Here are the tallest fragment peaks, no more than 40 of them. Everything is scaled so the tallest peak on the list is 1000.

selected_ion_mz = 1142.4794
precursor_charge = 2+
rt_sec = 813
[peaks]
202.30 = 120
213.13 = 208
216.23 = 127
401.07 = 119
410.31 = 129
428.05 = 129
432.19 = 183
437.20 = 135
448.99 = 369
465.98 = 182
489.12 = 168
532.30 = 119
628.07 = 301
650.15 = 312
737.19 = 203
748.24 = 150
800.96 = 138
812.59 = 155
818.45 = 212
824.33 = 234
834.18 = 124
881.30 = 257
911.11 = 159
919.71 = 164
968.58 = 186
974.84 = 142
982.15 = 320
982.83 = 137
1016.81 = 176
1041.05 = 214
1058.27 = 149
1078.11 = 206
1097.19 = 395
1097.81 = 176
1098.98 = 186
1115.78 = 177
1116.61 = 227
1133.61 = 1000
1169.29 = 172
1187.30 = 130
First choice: ETESQTASSHEDTGSSSNNTSK (99%)
Modified residues: none | Mass error: +3.1 ppm | Share of listed intensity explained: 49% | Species: Bacillus subtilis | Neutral mass: 2282.944 Da
Explained peaks:
| m/z | ion |
|---|---|
| 213.13 | b2-H2O |
| 448.99 | y4 |
| 650.15 | y6 |
| 737.19 | y7 |
| 824.33 | y8 |
| 834.18 | b8 |
| 881.30 | y9 |
| 982.15 | y10 |
| 1058.27 | b10 |
| 1078.11 | y21++ |
| 1097.19 | y11 |
| 1133.61 | precursor-H2O++ |
| 1169.29 | b11-H2O |
| 1187.30 | b11 |

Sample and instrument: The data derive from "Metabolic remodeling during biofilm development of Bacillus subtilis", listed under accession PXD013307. The sample derives from Bacillus subtilis subsp. subtilis NCIB 3610 = ATCC 6051 = DSM 10. Sample conditions: strain: NCIB 3610; material: pellicle biofilm cells; time: 32 h. Digestion enzyme: trypsin. Fragmentation type: HCD. Fragment m/z values are accurate only to about 0.5.